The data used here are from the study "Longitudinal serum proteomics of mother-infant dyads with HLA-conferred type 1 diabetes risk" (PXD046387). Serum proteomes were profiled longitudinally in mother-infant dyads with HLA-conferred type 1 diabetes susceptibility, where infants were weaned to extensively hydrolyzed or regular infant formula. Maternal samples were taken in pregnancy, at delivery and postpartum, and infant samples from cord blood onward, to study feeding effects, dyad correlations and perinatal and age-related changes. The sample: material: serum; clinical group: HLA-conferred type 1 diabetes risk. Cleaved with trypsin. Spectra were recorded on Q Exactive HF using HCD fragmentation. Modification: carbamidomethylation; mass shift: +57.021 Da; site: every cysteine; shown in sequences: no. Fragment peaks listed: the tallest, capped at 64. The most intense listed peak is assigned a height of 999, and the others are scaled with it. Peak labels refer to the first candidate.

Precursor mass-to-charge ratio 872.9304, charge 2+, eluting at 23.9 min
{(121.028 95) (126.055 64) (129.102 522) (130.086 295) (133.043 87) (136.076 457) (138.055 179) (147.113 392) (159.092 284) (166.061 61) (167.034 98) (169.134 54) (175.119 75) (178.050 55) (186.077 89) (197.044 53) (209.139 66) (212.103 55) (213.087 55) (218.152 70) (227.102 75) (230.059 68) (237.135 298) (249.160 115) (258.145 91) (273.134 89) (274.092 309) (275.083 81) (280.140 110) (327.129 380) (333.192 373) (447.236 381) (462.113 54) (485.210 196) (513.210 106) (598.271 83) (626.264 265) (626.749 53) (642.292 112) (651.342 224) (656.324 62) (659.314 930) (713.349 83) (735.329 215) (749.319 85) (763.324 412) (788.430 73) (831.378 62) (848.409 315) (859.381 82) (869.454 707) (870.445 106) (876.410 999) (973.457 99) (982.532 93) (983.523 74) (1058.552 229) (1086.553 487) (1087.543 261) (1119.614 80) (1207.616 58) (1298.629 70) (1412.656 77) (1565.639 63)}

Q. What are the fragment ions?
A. 147.113 -> y1 +K, 333.192 -> y2 +W, 447.236 -> y3 +N, 659.314 -> y5 +PD, 869.454 -> y7 +PL, 982.532 -> y8 +L, 1119.614 -> y9 +H, 626.264 -> b6, 763.324 -> b7 +H, 876.410 -> b8 +L, 973.457 -> b9 +P, 1086.553 -> b10 +L, 1298.629 -> b12 +PD, 1412.656 -> b13 +N, 129.102 -> y1-H2O, 130.086 -> y1-NH3, 642.292 -> y5-NH3, 859.381 -> b8-NH3, 598.271 -> a6, 735.329 -> a7, 1058.552 -> a10, 212.103 -> int(PN), 213.087 -> int(PD), 327.129 -> int(PDN), 513.210 -> int(PDNW), 136.076 -> Y immonium, 159.092 -> W immonium

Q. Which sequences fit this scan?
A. YGGPNHHLPLPDNWK [very high, 99%]

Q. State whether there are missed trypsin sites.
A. No missed sites.

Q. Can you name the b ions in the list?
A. b6, b7, b8, b9, b10, b12 and b13.

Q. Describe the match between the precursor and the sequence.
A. Referenced to the computed m/z of 872.9313, the error is -1.1 ppm.

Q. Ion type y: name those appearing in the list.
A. y1, y2, y3, y5, y7, y8 and y9.